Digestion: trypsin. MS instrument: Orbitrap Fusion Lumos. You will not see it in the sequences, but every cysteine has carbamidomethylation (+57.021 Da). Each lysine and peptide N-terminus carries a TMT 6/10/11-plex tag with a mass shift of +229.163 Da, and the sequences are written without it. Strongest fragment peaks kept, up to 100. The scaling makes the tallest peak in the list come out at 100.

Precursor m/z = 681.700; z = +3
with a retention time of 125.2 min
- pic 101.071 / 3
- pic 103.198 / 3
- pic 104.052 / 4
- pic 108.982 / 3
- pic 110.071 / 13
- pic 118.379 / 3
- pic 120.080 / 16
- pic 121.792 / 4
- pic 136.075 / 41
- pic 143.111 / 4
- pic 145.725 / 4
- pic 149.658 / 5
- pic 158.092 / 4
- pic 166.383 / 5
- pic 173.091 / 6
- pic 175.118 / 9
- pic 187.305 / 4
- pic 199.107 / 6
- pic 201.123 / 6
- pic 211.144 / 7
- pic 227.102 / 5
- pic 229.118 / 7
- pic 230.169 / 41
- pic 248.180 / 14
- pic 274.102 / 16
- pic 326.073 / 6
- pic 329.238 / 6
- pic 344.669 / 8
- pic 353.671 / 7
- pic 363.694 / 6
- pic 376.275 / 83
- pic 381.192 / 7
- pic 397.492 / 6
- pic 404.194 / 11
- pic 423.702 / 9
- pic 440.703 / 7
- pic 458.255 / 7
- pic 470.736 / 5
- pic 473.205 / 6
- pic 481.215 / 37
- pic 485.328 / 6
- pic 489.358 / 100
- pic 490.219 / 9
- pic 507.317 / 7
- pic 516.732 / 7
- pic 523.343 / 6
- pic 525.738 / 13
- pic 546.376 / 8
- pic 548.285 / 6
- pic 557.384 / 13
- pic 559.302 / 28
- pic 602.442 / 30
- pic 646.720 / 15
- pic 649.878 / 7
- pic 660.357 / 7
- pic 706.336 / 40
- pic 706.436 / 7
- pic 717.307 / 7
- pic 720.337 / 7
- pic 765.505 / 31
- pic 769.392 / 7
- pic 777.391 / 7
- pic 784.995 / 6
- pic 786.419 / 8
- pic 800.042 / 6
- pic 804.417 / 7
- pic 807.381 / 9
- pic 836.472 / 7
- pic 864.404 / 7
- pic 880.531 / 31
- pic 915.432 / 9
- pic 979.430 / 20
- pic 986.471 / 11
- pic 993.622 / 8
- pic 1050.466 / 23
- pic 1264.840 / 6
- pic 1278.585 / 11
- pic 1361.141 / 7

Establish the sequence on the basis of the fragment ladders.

A precursor at m/z 681.700 with charge 3+ means a neutral mass of 2042.078 Da.

Reading the y ions from the C-terminus, with water plus a proton (19.018) as the start:
y1 376.275: +357.257 = K(+229.16)
y2 489.358: +113.083 = L/I
y3 602.442: +113.084 = L/I
y4 765.505: +163.063 = Y
y5 880.531: +115.026 = D
y6 993.622: +113.091 = L/I
Remainder from the last y ion to MH+: 1049.46 = a stretch that the mass alone does not identify

b ions, from the N-terminus, starting at a proton (1.007):
b ion 458.255: +457.248 = possibly M + P, or N + N, after taking off the terminal +229.16
b ion 559.302: +101.047 = T
b ion 706.336: +147.034 = M(+15.99)
b ion 807.381: +101.045 = T
b ion 864.404: +57.023 = G
b ion 979.430: +115.026 = D
b ion 1050.466: +71.036 = A
b ion 1278.585: +228.119 = possibly D + L/I, or E + V

The steps fix <gap 457.248>TM[Oxidation]TGDALDYLLK, where a mass stands for residues that they leave open. Any L could be I.

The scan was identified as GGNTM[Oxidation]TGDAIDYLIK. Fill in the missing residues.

[TMT6plex]-GGN weighs 457.249, for the gap of 457.248.
The peptide's calculated mass is 2042.076 Da.

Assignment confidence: 0.99
Peaks accounted for: y2 = 489.36, y1 = 376.28, immonium Y = 136.08, intact tag = 230.17, b5 = 706.34, y4 = 765.51, y5 = 880.53, y3 = 602.44, b4 = 559.30, b9 = 1050.47, b8 = 979.43, int TGD = 274.10, b11 = 1278.59, b9-CH4SO = 986.47, b8-CH4SO = 915.43, b6 = 807.38, y6 = 993.62, parent-CH4SO+++ = 660.36, b3 = 458.26, int ID = 229.12, b7 = 864.40, int ID-CO = 201.12, immonium M = 104.05